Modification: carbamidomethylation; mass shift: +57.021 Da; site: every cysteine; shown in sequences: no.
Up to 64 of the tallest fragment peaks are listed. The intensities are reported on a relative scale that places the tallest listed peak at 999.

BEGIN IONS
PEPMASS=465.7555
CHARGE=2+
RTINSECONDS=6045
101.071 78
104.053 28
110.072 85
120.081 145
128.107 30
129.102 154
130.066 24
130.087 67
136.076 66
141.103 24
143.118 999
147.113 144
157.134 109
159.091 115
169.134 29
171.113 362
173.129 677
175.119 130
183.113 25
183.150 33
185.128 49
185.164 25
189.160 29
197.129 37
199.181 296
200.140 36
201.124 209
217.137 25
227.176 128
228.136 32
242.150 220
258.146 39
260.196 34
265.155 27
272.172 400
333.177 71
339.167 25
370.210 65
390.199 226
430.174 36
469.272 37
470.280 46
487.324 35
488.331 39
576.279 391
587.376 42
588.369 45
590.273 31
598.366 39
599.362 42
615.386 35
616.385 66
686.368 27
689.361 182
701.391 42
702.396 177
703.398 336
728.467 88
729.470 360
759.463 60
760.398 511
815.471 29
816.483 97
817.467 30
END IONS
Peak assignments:
143.118,a2
760.398,y7
576.279,y5
171.113,b2
390.199,y4
242.150,b3
689.361,y6
129.102,y1-H2O
147.113,y1
159.091,Imm-W
157.134,internal-IA-CO
333.177,y3
130.087,y1-NH3
185.128,internal-IA
258.146,y2-H2O
430.174,internal-WGGE
Assignment: GIALWGGEK - 99%
Chemical formula: C43H67N11O12
Monoisotopic mass: 929.4971 Da
Share of listed intensity explained: 45%
Cleavages seen: 6 of 8
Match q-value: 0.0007
Neutral mass: 929.496 Da

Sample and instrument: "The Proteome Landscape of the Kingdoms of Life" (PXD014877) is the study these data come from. The sample: organism: Gallus gallus; fraction: high-pH fraction 7. The proteins had been digested by trypsin. Precursors were fragmented using HCD; instrument: Q Exactive.